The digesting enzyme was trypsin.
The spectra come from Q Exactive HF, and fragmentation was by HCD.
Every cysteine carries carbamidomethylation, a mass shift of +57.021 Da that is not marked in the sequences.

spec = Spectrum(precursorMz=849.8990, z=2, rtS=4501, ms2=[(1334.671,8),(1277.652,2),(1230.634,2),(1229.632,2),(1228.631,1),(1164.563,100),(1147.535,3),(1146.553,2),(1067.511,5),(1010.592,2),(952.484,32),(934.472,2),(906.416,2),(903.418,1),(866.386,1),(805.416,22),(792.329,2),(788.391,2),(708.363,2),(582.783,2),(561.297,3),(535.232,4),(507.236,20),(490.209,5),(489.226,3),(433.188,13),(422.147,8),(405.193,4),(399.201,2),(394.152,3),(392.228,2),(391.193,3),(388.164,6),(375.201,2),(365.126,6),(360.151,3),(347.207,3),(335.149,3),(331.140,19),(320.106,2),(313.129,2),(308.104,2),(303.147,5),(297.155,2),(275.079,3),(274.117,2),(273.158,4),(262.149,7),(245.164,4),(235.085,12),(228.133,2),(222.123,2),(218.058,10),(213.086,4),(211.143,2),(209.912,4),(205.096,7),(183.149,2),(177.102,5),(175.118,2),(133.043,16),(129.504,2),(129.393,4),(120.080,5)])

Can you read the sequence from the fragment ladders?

The precursor is at m/z 849.8990, its charge is 2+, and its neutral mass is 1697.783 Da.

y-ion series, C-terminus onward, starting at 19.018 (water plus a proton):
y1 175.118: +156.100 = R
y2 262.149: +87.031 = S
y3 391.193: +129.044 = E
y5 561.297: +170.104 = a mass that would fit A + V, or G + L/I
y6 708.363: +147.066 = F
y7 805.416: +97.053 = P
y8 952.484: +147.068 = F
y9 1067.511: +115.027 = D
y10 1164.563: +97.052 = P
y11 1277.652: +113.089 = L/I
y12 1334.671: +57.019 = G
Remaining mass between the last y ion and MH+: 364.12 = a gap (residues unknown)

Start at 1.007 (a proton) and follow the b series from the N-terminus:
b2 205.096: +204.089 = a mass that would fit F + G
b3 365.126: +160.030 = C(+57.02)
b4 422.147: +57.021 = G
b5 535.232: +113.085 = L/I

Result: (204.089 Da)CGLPDFPF(170.104 Da)ESR, incomplete where a mass is shown. L stands for leucine or isoleucine, which have the same mass.

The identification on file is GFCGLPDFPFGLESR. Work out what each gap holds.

Gap 204.089 -> GF (204.090)
Gap 170.104 -> GL (170.106)
The peptide's calculated mass is 1697.787 Da.

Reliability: almost certain
Peaks accounted for: 120.08 -> immonium F, 133.04 -> immonium C(cam), 175.12 -> y1, 177.10 -> a2, 183.15 -> int. LP-CO, 205.10 -> b2, 211.14 -> int. LP, 213.09 -> int. PD, 218.06 -> int. CG, 262.15 -> y2, 308.10 -> int. FC, 331.14 -> int. CGL, 360.15 -> int. PDF, 365.13 -> b3, 391.19 -> y3, 394.15 -> a4, 422.15 -> b4, 507.24 -> a5, 535.23 -> b5, 561.30 -> y5, 582.78 -> y10^2, 708.36 -> y6, 788.39 -> y7-NH3, 805.42 -> y7, 934.47 -> y8-H2O, 952.48 -> y8, 1067.51 -> y9, 1146.55 -> y10-H2O, 1147.54 -> y10-NH3, 1164.56 -> y10, 1277.65 -> y11, 1334.67 -> y12